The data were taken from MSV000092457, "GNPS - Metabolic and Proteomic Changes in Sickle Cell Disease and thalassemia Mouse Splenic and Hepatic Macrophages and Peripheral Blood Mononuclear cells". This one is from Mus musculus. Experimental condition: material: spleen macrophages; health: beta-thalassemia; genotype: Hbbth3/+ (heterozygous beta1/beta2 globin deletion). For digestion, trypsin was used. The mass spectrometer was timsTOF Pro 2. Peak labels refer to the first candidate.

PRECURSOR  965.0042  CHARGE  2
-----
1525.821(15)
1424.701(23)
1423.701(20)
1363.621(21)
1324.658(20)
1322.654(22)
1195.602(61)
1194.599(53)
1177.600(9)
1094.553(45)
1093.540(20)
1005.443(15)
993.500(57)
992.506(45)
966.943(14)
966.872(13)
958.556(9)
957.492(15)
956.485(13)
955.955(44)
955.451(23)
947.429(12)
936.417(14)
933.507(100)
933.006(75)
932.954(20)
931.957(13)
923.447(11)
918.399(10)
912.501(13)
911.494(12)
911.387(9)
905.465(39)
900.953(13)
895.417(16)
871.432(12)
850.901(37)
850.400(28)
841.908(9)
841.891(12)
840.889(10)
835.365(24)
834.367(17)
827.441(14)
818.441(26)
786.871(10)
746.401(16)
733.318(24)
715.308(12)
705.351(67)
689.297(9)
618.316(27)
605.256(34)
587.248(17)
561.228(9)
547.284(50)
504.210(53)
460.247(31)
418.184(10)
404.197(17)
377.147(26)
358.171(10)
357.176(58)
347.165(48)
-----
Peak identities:
746.401	y6
958.556	y8 +VI
1525.821	y13
827.441	y14++ +Q
900.953	y15++ +M(ox)
404.197	b3 +KM(ox)Q
818.441	y14-H2O++
933.006	parent-CH4SO++
956.485	parent-NH3++
933.507	parent-CH4SO++ iso1
Candidate peptides:
* KM(ox)QPDQQVVINC(cam)AIIR (90%)
PTMs: oxidation on M2 and carbamidomethylation on C12
Formula: C81H141N25O25S2
Theoretical neutral mass: 1927.9972 Da
Precursor error: -1.7 ppm
Share of listed intensity explained: 18%
Protein: Vasodilator-stimulated phosphoprotein (Vasp, P70460)
Residues: 53-68
Residues the ladder does not order: P4-V8, V9-I10, N11-R16
Another precursor seems to contribute: DIQM(ox)TQTTSSLSASLGDR (2+, m/z 963.96): b3 357.176, y5 547.284, y7 705.351, b6 733.318, b7 834.367, y10 992.506, y12 1194.599, y13 1322.654, y14 1423.701